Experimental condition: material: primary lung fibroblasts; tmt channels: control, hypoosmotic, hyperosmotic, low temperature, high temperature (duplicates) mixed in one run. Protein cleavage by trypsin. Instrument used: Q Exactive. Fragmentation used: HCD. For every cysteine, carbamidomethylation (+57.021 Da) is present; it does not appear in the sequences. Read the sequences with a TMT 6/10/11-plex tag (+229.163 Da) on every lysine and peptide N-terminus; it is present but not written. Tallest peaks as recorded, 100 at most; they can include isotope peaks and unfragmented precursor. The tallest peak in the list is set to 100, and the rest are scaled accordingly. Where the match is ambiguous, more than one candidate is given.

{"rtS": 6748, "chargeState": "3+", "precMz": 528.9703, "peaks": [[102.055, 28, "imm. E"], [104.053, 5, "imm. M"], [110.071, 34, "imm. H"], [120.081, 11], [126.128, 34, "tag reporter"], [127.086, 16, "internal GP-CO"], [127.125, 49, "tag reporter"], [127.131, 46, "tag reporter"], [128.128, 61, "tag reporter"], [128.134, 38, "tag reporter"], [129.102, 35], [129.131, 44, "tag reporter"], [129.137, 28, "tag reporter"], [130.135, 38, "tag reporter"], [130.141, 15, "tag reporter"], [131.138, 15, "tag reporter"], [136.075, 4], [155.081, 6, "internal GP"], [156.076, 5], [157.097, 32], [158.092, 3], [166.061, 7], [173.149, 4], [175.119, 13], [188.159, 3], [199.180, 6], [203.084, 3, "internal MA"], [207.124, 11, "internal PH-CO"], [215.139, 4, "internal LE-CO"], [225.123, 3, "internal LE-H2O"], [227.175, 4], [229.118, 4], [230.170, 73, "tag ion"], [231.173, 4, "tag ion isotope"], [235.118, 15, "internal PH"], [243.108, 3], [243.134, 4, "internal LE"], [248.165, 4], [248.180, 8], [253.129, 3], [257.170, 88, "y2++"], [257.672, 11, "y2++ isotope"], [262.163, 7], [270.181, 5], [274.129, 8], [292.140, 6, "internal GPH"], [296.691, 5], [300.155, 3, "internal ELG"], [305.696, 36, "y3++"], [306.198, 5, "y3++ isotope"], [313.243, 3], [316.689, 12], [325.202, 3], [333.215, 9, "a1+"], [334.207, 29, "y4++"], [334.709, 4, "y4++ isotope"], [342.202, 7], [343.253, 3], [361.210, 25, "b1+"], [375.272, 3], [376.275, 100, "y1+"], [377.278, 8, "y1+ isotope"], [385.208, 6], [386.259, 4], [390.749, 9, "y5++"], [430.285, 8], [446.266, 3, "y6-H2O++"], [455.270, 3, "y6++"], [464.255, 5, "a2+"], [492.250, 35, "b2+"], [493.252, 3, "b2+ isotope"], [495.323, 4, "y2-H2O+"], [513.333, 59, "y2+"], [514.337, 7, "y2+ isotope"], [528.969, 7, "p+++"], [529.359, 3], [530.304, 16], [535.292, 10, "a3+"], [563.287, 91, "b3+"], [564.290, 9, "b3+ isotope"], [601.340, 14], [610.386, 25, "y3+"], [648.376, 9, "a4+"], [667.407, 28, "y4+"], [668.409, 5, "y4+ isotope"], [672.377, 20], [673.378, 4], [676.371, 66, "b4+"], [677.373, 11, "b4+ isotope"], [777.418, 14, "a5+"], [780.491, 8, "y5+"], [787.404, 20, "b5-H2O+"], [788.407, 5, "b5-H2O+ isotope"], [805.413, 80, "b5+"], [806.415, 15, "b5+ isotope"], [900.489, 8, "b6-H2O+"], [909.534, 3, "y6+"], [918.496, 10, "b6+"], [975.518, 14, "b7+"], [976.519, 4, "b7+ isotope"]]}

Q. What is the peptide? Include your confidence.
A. {"MMALELGPHK": "very high, 99%"}

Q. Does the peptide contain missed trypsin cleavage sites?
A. No missed sites.

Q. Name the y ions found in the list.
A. y1, y2, y3, y4, y5 and y6.

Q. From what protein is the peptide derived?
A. L-xylulose reductase (Dcxr, Q91X52), residues 162 to 171.

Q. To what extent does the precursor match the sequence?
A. The theoretical value, m/z 528.9717, yields a relative error of -2.7 ppm.